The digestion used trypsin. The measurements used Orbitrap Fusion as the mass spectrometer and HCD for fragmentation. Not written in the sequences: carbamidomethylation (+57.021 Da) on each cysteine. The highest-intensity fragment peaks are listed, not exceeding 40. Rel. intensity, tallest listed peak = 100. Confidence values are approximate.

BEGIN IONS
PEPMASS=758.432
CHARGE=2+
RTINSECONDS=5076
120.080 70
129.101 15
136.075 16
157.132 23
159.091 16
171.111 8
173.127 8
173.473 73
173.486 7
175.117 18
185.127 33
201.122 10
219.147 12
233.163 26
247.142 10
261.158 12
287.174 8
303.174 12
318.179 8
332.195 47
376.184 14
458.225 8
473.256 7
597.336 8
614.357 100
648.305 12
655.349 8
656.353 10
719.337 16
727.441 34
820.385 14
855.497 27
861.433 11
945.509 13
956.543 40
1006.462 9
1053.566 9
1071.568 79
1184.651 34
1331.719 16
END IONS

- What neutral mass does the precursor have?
  First m/z − 1.00728, then × 2: 1514.849 Da.

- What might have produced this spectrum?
  ALFLDTQLPTLQR (prob. 99%)

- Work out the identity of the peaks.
  120.080 = immonium F; 157.132 = a(2); 175.117 = y(1); 185.127 = b(2); 233.163 = internal-LF-CO; 261.158 = internal-LF; 303.174 = y(2); 332.195 = b(3); 376.184 = internal-FLD; 597.336 = y(5)-NH3; 614.357 = y(5); 727.441 = y(6); 855.497 = y(7); 956.543 = y(8); 1053.566 = y(9)-H2O; 1071.568 = y(9); 1184.651 = y(10); 1331.719 = y(11)

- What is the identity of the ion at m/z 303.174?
  m/z 303.174 represents y(2), namely the last 2 residues (QR), charge 1+.

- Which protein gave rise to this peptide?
  Integrin alpha-5-like protein (ROHU_033381, A0A498LIQ6), residues 511 to 523.

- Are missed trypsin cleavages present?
  There are none.

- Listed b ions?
  b2 and b3.